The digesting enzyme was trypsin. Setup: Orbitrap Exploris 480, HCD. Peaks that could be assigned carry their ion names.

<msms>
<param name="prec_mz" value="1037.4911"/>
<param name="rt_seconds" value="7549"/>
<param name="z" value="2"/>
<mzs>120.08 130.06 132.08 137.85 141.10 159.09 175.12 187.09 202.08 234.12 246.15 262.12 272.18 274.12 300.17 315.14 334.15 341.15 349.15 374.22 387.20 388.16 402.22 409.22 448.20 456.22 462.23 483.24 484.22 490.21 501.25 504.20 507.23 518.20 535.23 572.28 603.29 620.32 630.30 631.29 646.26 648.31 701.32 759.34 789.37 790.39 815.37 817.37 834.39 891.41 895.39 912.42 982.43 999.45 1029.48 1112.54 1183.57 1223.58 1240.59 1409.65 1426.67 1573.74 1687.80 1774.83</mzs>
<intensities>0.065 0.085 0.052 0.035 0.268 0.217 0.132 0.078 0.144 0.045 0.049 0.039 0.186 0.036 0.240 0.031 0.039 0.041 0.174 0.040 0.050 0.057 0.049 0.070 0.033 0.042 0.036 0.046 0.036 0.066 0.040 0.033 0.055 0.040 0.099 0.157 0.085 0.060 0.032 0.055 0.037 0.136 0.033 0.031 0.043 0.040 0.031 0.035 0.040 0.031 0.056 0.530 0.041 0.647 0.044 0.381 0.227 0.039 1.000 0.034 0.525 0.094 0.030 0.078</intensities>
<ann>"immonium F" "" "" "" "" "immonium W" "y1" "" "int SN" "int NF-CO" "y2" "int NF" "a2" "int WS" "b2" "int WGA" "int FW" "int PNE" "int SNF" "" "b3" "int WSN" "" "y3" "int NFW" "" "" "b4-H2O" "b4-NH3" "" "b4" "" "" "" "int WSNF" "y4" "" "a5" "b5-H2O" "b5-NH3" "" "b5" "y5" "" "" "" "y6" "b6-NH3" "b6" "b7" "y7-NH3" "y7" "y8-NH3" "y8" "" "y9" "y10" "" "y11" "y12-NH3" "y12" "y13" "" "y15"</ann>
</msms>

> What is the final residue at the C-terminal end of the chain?
Arginine, written R.

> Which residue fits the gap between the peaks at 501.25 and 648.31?
The residue mass of phenylalanine (F) is 147.07, which matches the gap of 147.06.

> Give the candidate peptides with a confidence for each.
* LWSNFWGALSPNEYYAR (high, 99%)

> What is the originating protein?
Multifunctional procollagen lysine hydroxylase and glycosyltransferase LH3 (Plod3, Q9R0E1), residues 427 to 443.

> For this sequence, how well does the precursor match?
Error -3.3 ppm vs. calculated m/z 1037.4945.

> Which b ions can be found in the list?
b2, b3, b4, b5, b6 and b7.